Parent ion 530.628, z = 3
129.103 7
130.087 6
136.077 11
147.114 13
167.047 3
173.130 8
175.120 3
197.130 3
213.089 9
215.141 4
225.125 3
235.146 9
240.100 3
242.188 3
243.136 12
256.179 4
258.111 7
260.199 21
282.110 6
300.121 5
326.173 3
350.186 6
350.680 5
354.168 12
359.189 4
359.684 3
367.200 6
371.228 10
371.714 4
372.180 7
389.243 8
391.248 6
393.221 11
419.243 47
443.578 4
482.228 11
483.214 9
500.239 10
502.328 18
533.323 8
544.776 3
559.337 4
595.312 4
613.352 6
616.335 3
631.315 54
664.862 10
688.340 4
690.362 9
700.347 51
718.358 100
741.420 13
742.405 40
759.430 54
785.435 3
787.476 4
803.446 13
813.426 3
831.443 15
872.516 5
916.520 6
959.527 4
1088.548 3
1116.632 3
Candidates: {"RVYPDSIQELEIK": "99%"}
Monoisotopic mass: 1588.8461 Da | Intensity explained: 74% | Bonds covered: 8 of 12 | Neutral mass: 1588.862 Da | Residues whose order the peaks leave open: R1-V2, P4-S6, Q8-E9
Fragment matches: 129.103 y1-H2O, 130.087 y1-NH3, 136.077 immonium Y, 147.114 y1, 213.089 internal PD, 215.141 internal EL-CO, 225.125 internal EL-H2O, 240.100 internal QE-H2O, 242.188 y2-H2O, 243.136 internal EL, 256.179 b2, 258.111 internal QE, 260.199 y2, 282.110 internal PDS-H2O, 300.121 internal PDS, 350.680 b6-H2O++, 354.168 internal ELE-H2O, 359.684 b6++, 371.228 y3-H2O, 372.180 internal ELE, 389.243 y3, 391.248 a3, 419.243 b3, 500.239 internal QELE, 502.328 y4, 544.776 b9++, 690.362 a6, 700.347 b6-H2O, 718.358 b6, 741.420 y6-H2O, 742.405 y6-NH3, 759.430 y6, 803.446 a7, 813.426 b7-H2O, 831.443 b7, 872.516 y7, 1088.548 b9

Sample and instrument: Species of origin: Homo sapiens. Protease: trypsin. The fragments were produced by HCD.